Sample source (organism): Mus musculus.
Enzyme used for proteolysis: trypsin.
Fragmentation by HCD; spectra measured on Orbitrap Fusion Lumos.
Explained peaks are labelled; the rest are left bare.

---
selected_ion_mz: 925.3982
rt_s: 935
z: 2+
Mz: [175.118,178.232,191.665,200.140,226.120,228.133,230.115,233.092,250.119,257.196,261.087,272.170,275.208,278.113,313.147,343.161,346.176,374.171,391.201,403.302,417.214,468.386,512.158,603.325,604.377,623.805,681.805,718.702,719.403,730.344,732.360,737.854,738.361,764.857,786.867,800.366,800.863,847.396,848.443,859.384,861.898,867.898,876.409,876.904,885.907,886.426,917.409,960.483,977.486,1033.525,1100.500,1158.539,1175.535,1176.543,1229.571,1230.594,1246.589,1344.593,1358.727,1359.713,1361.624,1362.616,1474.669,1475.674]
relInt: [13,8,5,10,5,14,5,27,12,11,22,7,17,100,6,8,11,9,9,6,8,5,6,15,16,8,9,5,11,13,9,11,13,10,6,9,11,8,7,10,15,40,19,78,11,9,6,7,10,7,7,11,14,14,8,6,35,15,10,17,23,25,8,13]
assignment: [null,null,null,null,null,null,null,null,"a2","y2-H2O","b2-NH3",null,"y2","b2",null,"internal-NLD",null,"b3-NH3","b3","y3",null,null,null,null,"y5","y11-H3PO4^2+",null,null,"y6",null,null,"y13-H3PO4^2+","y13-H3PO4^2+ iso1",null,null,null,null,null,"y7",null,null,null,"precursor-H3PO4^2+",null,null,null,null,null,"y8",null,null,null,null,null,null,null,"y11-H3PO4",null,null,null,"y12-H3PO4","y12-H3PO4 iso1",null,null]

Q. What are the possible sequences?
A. YNLDAS(ph)EEEDSNKKK
Reliability: firm
Could also be: none